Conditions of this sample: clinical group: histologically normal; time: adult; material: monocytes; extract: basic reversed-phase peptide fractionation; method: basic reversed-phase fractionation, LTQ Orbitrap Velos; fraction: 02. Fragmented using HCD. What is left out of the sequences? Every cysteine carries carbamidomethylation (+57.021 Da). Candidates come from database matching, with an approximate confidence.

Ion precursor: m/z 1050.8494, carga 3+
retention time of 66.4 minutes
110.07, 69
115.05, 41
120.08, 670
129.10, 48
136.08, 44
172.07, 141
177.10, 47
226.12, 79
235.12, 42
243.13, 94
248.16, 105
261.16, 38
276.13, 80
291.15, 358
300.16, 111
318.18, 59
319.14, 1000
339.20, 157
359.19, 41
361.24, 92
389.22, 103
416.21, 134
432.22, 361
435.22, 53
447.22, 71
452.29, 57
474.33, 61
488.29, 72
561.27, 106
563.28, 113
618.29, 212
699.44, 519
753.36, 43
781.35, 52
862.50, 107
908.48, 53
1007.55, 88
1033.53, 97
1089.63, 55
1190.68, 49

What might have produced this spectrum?
(carb)-AGFLEGYLTAPHMNDHYTNLYPQLITK, 99%

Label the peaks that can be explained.
248.16: y2, 361.24: y3, 474.33: y4, 699.44: y6, 862.50: y7, 1089.63: y9, 1190.68: y10, 115.05: b1, 172.07: b2, 319.14: b3, 432.22: b4, 561.27: b5, 618.29: b6, 781.35: b7, 129.10: y1-H2O, 291.15: a3, 753.36: a7, 226.12: int(PQ), 235.12: int(PH), 243.13: int(LE), 261.16: int(FL), 300.16: int(LEG), 318.18: int(GFL), 339.20: int(PQL), 435.22: int(GYLT), 447.22: int(GFLE), 452.29: int(PQLI), 110.07: H immonium, 120.08: F immonium, 136.08: Y immonium

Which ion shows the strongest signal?
Identity of m/z 319.14: b3 - the first 3 residues (AGF), charge 1+.

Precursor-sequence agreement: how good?
Calculation gives m/z 1050.8500, hence an error of -0.5 ppm.